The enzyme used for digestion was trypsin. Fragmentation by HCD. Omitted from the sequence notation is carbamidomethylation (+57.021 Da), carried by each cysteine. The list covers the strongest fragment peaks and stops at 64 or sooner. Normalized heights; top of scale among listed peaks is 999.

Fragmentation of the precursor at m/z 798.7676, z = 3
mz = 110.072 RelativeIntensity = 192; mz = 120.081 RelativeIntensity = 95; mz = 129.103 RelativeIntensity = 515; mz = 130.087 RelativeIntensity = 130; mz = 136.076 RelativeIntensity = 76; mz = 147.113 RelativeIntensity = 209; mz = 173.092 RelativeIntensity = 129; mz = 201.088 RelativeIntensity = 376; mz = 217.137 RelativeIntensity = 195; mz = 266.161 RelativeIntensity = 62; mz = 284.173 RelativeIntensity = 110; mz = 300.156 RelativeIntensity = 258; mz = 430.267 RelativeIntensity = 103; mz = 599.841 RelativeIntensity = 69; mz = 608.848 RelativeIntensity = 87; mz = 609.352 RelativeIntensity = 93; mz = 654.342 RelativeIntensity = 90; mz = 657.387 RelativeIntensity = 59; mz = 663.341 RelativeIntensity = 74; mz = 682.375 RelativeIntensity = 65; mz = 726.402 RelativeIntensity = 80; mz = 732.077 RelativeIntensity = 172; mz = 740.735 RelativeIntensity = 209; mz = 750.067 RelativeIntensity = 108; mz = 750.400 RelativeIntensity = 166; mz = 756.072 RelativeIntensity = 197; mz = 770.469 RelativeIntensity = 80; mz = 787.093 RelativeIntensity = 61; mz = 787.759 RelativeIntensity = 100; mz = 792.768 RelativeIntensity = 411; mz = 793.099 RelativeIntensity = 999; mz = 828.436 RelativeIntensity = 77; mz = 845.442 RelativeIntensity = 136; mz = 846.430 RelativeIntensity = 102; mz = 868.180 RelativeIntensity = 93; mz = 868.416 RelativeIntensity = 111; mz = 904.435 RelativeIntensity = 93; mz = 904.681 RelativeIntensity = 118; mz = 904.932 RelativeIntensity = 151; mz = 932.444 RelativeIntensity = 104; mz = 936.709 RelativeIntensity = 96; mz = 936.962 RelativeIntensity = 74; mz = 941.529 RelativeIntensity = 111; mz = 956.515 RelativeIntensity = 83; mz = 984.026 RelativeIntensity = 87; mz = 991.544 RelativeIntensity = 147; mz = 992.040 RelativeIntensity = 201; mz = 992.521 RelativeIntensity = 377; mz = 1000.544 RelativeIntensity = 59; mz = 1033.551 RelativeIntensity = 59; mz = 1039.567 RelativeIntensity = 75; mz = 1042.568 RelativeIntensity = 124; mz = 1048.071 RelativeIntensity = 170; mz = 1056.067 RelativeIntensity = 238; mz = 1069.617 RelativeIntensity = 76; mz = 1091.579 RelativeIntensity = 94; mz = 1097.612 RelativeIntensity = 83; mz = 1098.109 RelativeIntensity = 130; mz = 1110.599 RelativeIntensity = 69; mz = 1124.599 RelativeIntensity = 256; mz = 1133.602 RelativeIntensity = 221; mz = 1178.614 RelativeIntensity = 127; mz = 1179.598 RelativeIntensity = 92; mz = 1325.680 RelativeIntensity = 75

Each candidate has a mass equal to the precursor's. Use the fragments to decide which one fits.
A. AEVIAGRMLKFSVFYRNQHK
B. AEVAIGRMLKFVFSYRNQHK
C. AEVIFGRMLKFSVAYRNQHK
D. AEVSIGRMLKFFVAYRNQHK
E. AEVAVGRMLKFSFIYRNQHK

The answer is AEVIAGRMLKFSVFYRNQHK, option A.

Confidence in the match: near certain, 99%
Peak assignments: 147.113 = y1+ | 284.173 = y2+ | 682.375 = y5+ | 845.442 = y6+ | 992.521 = y7+ | 1091.579 = y8+ | 1178.614 = y9+ | 1325.680 = y10+ | 663.341 = y10++ | 991.544 = y16++ | 1048.071 = y17++ | 1097.612 = y18++ | 732.077 = y18+++ | 201.088 = b2+ | 300.156 = b3+ | 828.436 = b8+ | 941.529 = b9+ | 1069.617 = b10+ | 608.848 = b11++ | 992.040 = b17++ | 1056.067 = b18++ | 1124.599 = b19++ | 129.103 = y1-H2O+ | 130.087 = y1-NH3+ | 266.161 = y2-H2O+ | 654.342 = y10-H2O++ | 1039.567 = y17-NH3++ | 599.841 = b11-H2O++ | 173.092 = a2+ | 792.768 = prec-H2O+++ | 793.099 = prec-NH3+++ | 110.072 = imm H | 120.081 = imm F | 136.076 = imm Y | 609.352 = b11++ M+1 | 1098.109 = y18++ M+1